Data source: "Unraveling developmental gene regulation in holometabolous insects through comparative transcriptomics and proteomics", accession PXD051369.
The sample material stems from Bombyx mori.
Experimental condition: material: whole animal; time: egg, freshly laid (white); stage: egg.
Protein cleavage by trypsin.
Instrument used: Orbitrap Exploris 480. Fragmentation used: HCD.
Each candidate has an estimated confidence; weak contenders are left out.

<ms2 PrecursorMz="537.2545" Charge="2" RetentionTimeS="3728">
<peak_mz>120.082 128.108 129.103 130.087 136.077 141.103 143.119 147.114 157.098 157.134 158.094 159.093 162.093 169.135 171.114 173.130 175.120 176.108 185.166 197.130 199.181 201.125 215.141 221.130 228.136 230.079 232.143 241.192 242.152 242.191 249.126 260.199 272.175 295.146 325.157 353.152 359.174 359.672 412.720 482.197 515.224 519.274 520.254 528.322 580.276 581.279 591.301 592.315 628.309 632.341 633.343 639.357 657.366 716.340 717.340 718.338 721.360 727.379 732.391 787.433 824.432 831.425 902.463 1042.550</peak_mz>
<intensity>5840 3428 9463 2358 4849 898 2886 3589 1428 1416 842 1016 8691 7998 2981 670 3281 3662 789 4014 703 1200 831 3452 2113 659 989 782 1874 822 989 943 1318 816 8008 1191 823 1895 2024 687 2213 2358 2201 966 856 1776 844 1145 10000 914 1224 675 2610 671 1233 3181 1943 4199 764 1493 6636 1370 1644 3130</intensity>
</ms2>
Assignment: [Delta:H(2)C(2)]-YYEANM[Oxidation]IK
Confidence in the match: 50%
Alternative assignments: none of these - 50%
Fragment ions: {"129.10": "y1-H2O", "130.09": "y1-NH3", "136.08": "immonium Y", "147.11": "y1", "162.09": "a1", "242.19": "y2-H2O", "260.20": "y2", "325.16": "a2", "353.15": "b2", "482.20": "b3", "528.32": "y5-CH4SO", "592.32": "y5", "657.37": "y6-CH4SO", "721.36": "y6"}